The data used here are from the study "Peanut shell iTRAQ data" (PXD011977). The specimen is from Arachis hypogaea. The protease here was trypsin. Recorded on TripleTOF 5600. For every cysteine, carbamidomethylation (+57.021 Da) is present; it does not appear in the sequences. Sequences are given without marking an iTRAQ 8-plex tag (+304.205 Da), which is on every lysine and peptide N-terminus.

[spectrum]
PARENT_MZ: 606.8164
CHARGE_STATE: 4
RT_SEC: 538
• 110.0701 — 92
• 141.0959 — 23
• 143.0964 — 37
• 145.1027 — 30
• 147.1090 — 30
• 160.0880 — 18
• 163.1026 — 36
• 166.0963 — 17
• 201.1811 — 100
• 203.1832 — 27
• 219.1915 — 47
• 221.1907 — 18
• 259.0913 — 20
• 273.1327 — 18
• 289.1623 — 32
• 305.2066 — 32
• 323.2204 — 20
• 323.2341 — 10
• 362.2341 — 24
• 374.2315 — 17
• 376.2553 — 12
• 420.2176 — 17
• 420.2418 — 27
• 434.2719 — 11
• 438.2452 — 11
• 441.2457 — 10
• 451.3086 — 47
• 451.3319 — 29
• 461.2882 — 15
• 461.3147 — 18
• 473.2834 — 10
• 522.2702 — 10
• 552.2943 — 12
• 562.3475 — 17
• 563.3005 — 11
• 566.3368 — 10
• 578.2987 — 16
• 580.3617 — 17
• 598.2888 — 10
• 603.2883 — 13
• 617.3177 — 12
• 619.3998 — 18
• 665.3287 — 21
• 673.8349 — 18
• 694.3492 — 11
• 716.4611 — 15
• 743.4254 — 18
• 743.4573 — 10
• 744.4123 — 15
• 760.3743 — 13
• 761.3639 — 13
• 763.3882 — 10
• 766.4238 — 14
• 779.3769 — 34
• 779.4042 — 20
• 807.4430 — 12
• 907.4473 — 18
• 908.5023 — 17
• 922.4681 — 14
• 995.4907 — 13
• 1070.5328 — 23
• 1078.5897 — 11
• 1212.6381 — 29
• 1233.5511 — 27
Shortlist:
1) DTGSNPHGYLPTHYEK (confident, 99%)
Modified residues: only the fixed ones
Monoisotopic mass: 2423.2331 Da
Mass error: +1.4 ppm
Share of listed intensity explained: 23%
Backbone bonds with an ion: 8 of 15
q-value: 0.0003
From protein: MPN domain-containing protein (Ahy_A07g037399, A0A445CIN5)
Position in protein: 2253-2268
Protein's organism: Arachis hypogaea
Measured neutral mass: 2423.236 Da
Order not fixed by the main ion series: T2-G3, P6-G8, Y9-L10, P11-H13, E15-K16
Peak assignments: 580.3617 [y2], 743.4254 [y3], 1078.5897 [y6], 420.2418 [b1], 578.2987 [b3], 665.3287 [b4], 779.3769 [b5], 1070.5328 [b8], 673.8349 [b10²⁺], 562.3475 [y2-H2O], 761.3639 [b5-H2O], 995.4907 [b7-H2O], 110.0701 [immonium H]